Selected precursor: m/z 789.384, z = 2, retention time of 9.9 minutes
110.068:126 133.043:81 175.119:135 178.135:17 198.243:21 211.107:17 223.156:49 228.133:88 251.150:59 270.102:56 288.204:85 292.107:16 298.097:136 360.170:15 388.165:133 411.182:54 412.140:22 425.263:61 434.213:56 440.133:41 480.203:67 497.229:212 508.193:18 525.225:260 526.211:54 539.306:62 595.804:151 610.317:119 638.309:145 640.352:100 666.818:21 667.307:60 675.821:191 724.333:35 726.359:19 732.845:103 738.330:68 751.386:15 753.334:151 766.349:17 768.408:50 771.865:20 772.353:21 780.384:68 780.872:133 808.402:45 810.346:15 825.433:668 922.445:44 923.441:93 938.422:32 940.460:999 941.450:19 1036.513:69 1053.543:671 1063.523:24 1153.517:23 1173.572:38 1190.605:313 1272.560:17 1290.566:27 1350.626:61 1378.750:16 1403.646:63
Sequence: LNC(cam)HIDGQTNHLR (prob. 99%)
Formula: C64H104N24O21S
Observed mass: 1576.753 Da
Annotation:
* 133.043 = C(cam) immonium
* 175.119 = y1
* 211.107 = b2-NH3
* 223.156 = int(HI-CO)
* 228.133 = b2
* 251.150 = int(HI)
* 270.102 = int(C(cam)H-CO)
* 288.204 = y2
* 298.097 = int(C(cam)H)
* 360.170 = a3
* 388.165 = b3
* 411.182 = int(C(cam)HI)
* 412.140 = int(NC(cam)H)
* 425.263 = y3
* 497.229 = a4
* 508.193 = b4-NH3
* 525.225 = b4
* 526.211 = int(C(cam)HID)
* 539.306 = y4
* 595.804 = y10^2
* 610.317 = a5
* 638.309 = b5
* 640.352 = y5
* 666.818 = y11-H2O^2
* 667.307 = y11-NH3^2
* 675.821 = y11^2
* 724.333 = y12-NH3^2
* 732.845 = y12^2
* 751.386 = y6-NH3
* 753.334 = b6
* 768.408 = y6
* 780.384 = precursor-H2O^2
* 780.872 = precursor-NH3^2
* 808.402 = y7-NH3
* 825.433 = y7
* 922.445 = y8-H2O
* 923.441 = y8-NH3
* 938.422 = b8
* 940.460 = y8
* 1036.513 = y9-NH3
* 1053.543 = y9
* 1153.517 = b10
* 1173.572 = y10-NH3
* 1190.605 = y10
* 1272.560 = b11-H2O
* 1290.566 = b11
* 1350.626 = y11
* 1403.646 = b12

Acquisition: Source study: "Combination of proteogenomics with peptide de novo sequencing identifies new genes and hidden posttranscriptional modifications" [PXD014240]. Organism: Sordaria macrospora. Sample details: strain: R19027 (wild type); genotype: wild type; genome: PRJNA391581; material: mycelium; time: 7 days; medium: BMM liquid medium; method: trypsin digestion, pH 8. Digestion was done with trypsin.